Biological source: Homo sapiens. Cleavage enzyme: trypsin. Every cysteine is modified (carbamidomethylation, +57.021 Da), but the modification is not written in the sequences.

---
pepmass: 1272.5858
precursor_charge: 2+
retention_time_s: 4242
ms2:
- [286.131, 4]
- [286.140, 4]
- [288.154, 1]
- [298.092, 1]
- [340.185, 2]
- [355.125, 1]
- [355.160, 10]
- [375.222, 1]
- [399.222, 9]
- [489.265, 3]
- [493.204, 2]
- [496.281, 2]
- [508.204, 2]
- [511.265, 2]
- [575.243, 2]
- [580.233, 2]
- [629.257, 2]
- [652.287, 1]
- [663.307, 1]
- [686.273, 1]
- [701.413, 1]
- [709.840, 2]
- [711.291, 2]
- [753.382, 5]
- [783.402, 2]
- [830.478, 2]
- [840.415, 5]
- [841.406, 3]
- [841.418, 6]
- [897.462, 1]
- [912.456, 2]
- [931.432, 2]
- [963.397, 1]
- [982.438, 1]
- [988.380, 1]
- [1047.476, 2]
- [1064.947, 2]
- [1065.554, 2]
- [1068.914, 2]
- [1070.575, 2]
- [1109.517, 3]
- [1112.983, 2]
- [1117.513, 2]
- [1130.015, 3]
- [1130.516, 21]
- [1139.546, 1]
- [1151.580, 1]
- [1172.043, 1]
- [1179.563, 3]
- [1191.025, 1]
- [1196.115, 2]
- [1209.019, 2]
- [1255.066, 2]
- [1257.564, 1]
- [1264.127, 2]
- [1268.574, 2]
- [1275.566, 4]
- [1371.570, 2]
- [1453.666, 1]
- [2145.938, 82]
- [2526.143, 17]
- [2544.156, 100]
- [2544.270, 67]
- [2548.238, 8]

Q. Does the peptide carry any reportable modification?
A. Modifications to report: none.

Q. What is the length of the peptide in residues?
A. Peptide length = 22 residues.

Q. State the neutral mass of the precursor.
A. The expression (m/z − 1.00728) × 2 evaluates to 2543.157 Da.

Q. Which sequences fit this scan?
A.
1. DAVLPEQSPGDFDFNEFFNLDK	0.99

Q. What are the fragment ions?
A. y3 (375.22), y4 (489.27), y6 (783.40), y7 (912.46), y18 (2145.94), y19^2+ (1130.02), y20^2+ (1179.56), b3 (286.14), b4 (399.22), b5 (496.28), b7 (753.38), b8 (840.42), b11 (1109.52), y18-17^2+ (1064.95), prec (2544.16), internal LPE (340.19), internal PEQ (355.16)

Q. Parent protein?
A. Eukaryotic translation initiation factor 4E transporter (EIF4ENIF1, Q9NRA8), residues 294 to 315.

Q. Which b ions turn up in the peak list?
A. b3, b4, b5, b7, b8 and b11.

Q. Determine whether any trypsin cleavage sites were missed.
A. No.